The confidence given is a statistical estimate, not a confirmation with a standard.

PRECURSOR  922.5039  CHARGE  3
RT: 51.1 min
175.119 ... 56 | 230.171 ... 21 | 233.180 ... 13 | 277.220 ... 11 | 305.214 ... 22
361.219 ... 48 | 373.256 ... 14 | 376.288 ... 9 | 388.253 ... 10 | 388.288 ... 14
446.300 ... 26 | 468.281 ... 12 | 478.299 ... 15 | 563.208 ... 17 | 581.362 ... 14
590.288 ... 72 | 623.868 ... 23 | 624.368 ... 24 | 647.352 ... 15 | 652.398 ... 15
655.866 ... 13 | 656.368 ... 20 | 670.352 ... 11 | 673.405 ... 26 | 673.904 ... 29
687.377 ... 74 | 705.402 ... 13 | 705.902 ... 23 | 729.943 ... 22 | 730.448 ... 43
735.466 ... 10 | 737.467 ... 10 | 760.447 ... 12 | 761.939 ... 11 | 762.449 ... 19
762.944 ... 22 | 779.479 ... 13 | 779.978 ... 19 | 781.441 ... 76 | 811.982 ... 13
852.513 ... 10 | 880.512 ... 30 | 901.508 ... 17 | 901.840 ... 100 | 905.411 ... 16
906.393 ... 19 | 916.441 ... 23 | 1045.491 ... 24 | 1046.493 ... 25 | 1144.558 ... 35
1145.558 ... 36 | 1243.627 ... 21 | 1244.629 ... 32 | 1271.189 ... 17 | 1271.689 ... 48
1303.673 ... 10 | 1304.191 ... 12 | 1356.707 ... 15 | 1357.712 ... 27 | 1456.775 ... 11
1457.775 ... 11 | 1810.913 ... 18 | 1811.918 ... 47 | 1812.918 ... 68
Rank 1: (+304.21)-M(+15.99)AK(+304.21)PEEVLVVENDQGEVVR
Chance of being right: 0.99
PTMs: a TMTpro tag on the N-terminus, oxidation on M1 and a TMTpro tag on K3
Formula: C107[13C]14H203N27[15N]4O39S
Calculated mass: 2764.4926 Da
Precursor error: -1.0 ppm
Share of listed intensity explained: 31%
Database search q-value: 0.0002
Taxon: Homo sapiens
Measured neutral mass: 2764.490 Da
Residues whose order the peaks leave open: M1-K3, P4-E6, N12-D13, Q14-E16
Fragment assignments: y1+ 175.119 | y3+ 373.256 | y6+ 687.377 | y8+ 916.441 | y9+ 1045.491 | y10+ 1144.558 | y11+ 1243.627 | y12+ 1356.707 | y16+ 1810.913 | b3++ 478.299 | b6++ 655.866 | b7++ 705.402 | b8++ 761.939 | y6-NH3+ 670.352 | b6-NH3++ 647.352 | intact tag 305.214 | b6++ iso1 656.368 | y9+ iso1 1046.493 | y10+ iso1 1145.558 | y11+ iso1 1244.629

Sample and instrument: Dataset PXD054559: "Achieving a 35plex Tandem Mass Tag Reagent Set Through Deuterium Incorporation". The sample was sourced from Homo sapiens. Sample conditions: material: cells. Enzyme: trypsin. The spectra were recorded with HCD fragmentation.